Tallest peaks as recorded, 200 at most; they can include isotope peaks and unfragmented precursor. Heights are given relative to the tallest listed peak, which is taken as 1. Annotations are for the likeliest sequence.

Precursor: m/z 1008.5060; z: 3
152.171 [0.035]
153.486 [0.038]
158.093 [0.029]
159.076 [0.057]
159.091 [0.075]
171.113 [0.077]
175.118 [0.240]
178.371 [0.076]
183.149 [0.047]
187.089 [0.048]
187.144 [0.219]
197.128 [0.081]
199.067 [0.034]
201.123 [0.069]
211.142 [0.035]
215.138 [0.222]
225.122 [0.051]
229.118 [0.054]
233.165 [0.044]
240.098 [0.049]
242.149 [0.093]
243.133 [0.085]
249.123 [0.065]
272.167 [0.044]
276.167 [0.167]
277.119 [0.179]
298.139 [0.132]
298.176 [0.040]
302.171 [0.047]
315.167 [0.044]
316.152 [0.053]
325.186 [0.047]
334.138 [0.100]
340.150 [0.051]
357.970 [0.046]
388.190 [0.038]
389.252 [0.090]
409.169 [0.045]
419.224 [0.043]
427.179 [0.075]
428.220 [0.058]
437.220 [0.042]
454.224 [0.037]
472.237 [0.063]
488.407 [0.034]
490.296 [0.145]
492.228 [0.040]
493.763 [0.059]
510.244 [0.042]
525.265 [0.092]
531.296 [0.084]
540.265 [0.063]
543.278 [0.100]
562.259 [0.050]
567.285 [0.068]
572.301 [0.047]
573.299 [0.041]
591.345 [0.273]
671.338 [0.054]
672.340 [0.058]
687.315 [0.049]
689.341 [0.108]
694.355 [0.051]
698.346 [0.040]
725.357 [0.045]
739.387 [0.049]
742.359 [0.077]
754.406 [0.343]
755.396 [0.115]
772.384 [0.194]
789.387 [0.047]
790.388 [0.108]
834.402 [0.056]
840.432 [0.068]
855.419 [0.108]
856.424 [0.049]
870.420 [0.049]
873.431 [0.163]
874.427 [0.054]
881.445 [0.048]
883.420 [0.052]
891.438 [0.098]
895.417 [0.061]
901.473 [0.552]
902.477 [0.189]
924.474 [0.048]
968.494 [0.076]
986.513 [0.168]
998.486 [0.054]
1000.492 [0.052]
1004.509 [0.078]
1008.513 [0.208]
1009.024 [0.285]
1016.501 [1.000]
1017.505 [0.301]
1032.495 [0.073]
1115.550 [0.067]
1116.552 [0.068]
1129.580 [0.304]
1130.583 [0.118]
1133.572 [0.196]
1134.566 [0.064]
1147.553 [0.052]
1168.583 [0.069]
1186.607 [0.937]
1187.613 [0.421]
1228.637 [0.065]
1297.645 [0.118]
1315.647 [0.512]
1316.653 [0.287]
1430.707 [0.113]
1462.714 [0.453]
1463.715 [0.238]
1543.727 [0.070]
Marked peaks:
y1-NH3	158.093
internal GI	171.113
y1	175.118
a2	187.144
b2-H2O	197.128
internal LS	201.123
b2	215.138
internal IE-H2O	225.122
internal ID	229.118
internal IE	243.133
internal FE-CO	249.123
y2	276.167
internal FE	277.119
b3	302.171
internal FEG	334.138
y3	389.252
b5-H2O	472.237
y4	490.296
b6-H2O	543.278
y5	591.345
b7-H2O	671.338
b7	689.341
y6	754.406
b8-H2O	772.384
b8	790.388
b9-H2O	873.431
b9	891.438
y7	901.473
y7 M+1	902.477
b10-H2O	986.513
y8-H2O	998.486
b10	1004.509
y8	1016.501
y8 M+1	1017.505
b11-H2O	1115.550
b11-H2O M+1	1116.552
y9	1129.580
y9 M+1	1130.583
b11	1133.572
b11 M+1	1134.566
y10-H2O	1168.583
y10	1186.607
y10 M+1	1187.613
b12-H2O	1228.637
y11-H2O	1297.645
y11	1315.647
y11 M+1	1316.653
b14-H2O	1430.707
y12	1462.714
y12 M+1	1463.715
Rank 1: TLSSTAQTTIEIDSLFEGIDFYTTITR (confidence 99%)
Molecular formula: C134H211N31O48; Calculated mass: 3022.5023 Da

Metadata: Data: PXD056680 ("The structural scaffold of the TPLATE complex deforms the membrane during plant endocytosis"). Source species: Arabidopsis thaliana. Proteolysis: trypsin.